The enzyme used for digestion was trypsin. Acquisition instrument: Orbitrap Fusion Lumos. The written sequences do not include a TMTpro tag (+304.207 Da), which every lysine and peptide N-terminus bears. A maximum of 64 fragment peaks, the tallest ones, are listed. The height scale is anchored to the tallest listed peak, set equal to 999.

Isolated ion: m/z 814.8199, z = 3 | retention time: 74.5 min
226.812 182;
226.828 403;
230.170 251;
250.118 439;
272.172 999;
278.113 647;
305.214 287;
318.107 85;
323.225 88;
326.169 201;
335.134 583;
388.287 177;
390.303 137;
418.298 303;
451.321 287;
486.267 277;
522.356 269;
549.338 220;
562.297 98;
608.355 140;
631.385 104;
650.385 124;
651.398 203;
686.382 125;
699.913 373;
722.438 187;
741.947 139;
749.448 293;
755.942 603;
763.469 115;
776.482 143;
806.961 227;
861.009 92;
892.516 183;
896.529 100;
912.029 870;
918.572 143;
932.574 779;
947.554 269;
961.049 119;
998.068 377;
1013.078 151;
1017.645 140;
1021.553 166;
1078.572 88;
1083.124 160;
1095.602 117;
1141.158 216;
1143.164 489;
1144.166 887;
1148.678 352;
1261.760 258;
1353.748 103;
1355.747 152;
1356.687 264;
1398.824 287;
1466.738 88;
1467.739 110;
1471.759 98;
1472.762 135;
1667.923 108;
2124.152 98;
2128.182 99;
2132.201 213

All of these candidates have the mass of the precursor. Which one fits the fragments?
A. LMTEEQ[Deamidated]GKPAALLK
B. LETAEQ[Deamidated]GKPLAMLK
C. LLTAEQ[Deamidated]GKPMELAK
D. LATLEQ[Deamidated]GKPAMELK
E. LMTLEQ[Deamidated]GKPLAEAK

The answer is E, LMTLEQ[Deamidated]GKPLAEAK. b and y ions matched in the spectrum: 6 for A, 3 for B, 5 for C, 3 for D and 18 for E.

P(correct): 99%
Peak labels:
  305.214 tag ion
  390.303 a1
  418.298 b1
  451.321 y1
  522.356 y2
  549.338 b2
  650.385 b3
  651.398 y3
  722.438 y4
  755.942 b8²⁺
  763.469 b4
  861.009 b10²⁺
  892.516 b5
  896.529 b11²⁺
  932.574 y6
  947.554 y12²⁺
  961.049 b12²⁺
  1013.078 y13²⁺
  1021.553 b6
  1078.572 b7